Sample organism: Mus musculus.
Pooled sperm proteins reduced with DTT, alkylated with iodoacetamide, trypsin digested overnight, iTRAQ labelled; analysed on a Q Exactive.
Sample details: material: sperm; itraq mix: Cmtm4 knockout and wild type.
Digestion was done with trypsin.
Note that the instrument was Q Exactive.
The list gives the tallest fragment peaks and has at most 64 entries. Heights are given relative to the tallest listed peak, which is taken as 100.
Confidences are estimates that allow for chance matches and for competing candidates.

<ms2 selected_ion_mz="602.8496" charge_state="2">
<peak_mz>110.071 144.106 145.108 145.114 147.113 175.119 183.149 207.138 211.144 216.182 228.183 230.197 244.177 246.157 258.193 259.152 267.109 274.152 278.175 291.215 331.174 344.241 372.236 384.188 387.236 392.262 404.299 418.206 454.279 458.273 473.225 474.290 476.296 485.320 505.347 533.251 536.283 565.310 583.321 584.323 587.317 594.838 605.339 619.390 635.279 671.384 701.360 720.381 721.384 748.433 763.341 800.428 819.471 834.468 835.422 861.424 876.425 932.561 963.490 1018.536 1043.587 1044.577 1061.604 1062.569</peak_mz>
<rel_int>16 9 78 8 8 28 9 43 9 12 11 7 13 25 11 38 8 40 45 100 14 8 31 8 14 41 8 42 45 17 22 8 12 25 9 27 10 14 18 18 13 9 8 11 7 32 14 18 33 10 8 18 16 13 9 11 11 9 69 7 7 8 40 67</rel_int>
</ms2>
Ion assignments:
291.22	y1
454.28	y2
583.32	y3
720.38	y4
259.15	b1
372.24	b2
485.32	b3
565.31	y3-H2O
344.24	a2
110.07	immonium H
145.11	tag ion
Proposed peptide: (itraq4)-NLLHEYK(itraq4), 0.99
Elemental formula: C50[13C]6H89N13[15N]2O14
Monoisotopic mass: 1203.6855 Da
Intensity explained: 29%
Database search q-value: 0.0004
From protein: Calmin (Clmn, Q8C5W0)
Residues: 79-85
Organism: Mus musculus
Precursor neutral mass: 1203.685 Da